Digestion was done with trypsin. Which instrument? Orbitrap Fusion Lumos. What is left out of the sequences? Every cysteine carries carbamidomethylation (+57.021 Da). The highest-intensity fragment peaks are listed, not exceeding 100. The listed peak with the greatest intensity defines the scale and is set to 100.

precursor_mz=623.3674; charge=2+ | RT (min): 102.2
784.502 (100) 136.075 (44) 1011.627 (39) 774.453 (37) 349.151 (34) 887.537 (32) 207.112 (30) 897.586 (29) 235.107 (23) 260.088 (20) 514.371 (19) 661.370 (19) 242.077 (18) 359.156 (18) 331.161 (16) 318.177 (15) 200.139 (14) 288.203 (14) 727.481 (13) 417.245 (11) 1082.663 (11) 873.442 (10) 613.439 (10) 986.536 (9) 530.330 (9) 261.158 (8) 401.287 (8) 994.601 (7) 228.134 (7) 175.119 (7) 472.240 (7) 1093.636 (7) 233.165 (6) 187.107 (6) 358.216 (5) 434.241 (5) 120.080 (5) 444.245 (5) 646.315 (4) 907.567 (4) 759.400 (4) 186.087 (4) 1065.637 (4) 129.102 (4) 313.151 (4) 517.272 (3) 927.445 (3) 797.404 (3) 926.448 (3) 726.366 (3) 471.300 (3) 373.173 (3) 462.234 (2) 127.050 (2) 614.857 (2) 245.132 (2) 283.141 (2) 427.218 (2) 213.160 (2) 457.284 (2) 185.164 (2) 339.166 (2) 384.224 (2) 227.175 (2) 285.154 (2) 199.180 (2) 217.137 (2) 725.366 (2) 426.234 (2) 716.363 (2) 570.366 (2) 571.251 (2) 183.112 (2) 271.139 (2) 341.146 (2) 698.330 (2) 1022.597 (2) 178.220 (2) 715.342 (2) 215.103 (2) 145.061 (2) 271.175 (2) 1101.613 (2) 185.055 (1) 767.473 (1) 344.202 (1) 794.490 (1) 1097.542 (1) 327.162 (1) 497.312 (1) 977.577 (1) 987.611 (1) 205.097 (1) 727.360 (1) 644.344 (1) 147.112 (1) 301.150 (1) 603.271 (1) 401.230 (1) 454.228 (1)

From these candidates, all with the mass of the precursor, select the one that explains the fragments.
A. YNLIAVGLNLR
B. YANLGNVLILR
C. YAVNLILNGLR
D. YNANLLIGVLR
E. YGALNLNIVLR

The answer is B, YANLGNVLILR.

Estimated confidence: very high, 99%
Labelled peaks:
136.08	immonium Y
175.12	y1
185.16	int VL-28
186.09	int AN
199.18	int LI-28
200.14	int NL-28
207.11	a2
213.16	int VL
227.18	int LI
228.13	int NL
235.11	b2
271.14	int GNV
271.18	y2-17
285.15	int NLG
288.20	y2
349.15	b3
384.22	int LGNV
401.29	y3
434.24	a4
462.23	b4
514.37	y4
613.44	y5
614.86	precursor-17^2
715.34	b7-17
727.48	y6
767.47	y7-17
784.50	y7
897.59	y8
994.60	y9-17
1011.63	y9
1065.64	y10-17
1082.66	y10
Further peaks fit a co-eluting peptide: GSDVIIMLVGNK/2 at m/z 623.35, with b2 145.06, y1 147.11, b3 260.09, y2 261.16, y3 318.18, b4 359.16, y4 417.25, b5 472.24, y5 530.33, y6 661.37, b7 716.36, y7 774.45, y8 887.54